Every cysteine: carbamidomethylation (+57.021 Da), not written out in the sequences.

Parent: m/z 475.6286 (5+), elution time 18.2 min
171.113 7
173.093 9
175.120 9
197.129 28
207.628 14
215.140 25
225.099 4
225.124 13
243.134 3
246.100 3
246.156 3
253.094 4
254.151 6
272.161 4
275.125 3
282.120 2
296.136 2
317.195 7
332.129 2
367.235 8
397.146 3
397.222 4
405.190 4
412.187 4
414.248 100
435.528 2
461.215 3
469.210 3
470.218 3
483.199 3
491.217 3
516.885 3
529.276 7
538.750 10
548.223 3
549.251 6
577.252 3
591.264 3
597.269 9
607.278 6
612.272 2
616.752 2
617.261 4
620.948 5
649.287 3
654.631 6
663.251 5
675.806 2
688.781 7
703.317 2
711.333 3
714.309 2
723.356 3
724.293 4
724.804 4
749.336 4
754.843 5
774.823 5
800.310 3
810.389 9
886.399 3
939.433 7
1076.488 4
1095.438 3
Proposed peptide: ELGITAGSHSAHHHESGHDPAAR
Confidence: 0.99
Modifications: none | Error: +4.5 ppm | Backbone bonds with an ion: 18 of 22 | Measured neutral mass: 2373.107 Da | Stretches of unproven order: E1-L2, G3-I4, G7-S8, G17-H18
What each peak is: 171.113 internal LG | 173.093 internal TA | 175.120 y1 | 207.628 y4²⁺ | 215.140 a2 | 225.099 internal SH | 225.124 b2-H2O | 243.134 b2 | 246.156 y2 | 253.094 internal HD | 272.161 a3 | 275.125 internal HH | 282.120 internal GSH | 296.136 internal HSA | 317.195 y3 | 397.146 internal SGHD | 397.222 y4-NH3 | 405.190 y11³⁺ | 412.187 internal HHH | 414.248 y4 | 461.215 y9-H2O²⁺ | 470.218 y9²⁺ | 529.276 y5 | 538.750 y10²⁺ | 549.251 y15³⁺ | 597.269 y17³⁺ | 607.278 y11²⁺ | 620.948 y18³⁺ | 654.631 y19³⁺ | 675.806 y12²⁺ | 711.333 y13²⁺ | 723.356 y7 | 754.843 y14²⁺ | 810.389 y8 | 886.399 y17-H2O²⁺ | 939.433 y9 | 1076.488 y10

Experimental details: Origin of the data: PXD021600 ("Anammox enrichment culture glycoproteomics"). The study covers Candidatus Kuenenia stuttgartensis and Candidatus Brocadia sapporoensis. Sample details: material: enrichment culture biomass. Proteins were digested with trypsin. Run on Q Exactive, fragmented with HCD.